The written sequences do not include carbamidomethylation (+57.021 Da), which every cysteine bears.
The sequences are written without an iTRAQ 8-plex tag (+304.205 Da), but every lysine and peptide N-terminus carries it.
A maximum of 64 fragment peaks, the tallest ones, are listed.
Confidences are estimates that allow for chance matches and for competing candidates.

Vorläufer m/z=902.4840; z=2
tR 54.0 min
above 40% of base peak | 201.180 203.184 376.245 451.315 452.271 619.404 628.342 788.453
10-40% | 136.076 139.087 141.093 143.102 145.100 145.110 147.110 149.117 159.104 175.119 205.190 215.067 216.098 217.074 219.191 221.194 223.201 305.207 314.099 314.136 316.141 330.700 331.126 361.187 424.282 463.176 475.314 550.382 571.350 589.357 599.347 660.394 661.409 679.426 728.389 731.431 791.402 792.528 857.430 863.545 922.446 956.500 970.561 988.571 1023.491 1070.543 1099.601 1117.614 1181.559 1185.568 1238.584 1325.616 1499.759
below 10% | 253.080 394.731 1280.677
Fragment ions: 451.315: y1, 619.404: y3, 599.347: b2, 728.389: b3, 857.430: b4, 956.500: b5, 1070.543: b6, 1185.568: b7, 424.282: a1, 571.350: a2
Potential peptides:
#1 FFEEVNDPAK	near certain
Mods: only the fixed ones; Monoisotopic mass: 1802.9664 Da; Error: -7.2 ppm; Cleavages seen: 7 of 9; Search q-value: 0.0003; Source protein: Very long-chain specific acyl-CoA dehydrogenase, mitochondrial (ACADVL, A0A0B8RTA8); Measured neutral mass: 1802.953 Da

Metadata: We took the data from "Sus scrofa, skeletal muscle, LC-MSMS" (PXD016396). Biological source: Sus scrofa domesticus. The sample: run type: fraction series; strain: Duroc x Landrace x Large White crossbred; material: longissimus dorsi skeletal muscle; multiplexed diets: control (1.31% lysine), lysine deficiency (0.83% lysine), lysine rescue, pooled reference; fraction: 8. For digestion, trypsin was used. Setup: Orbitrap Fusion, HCD.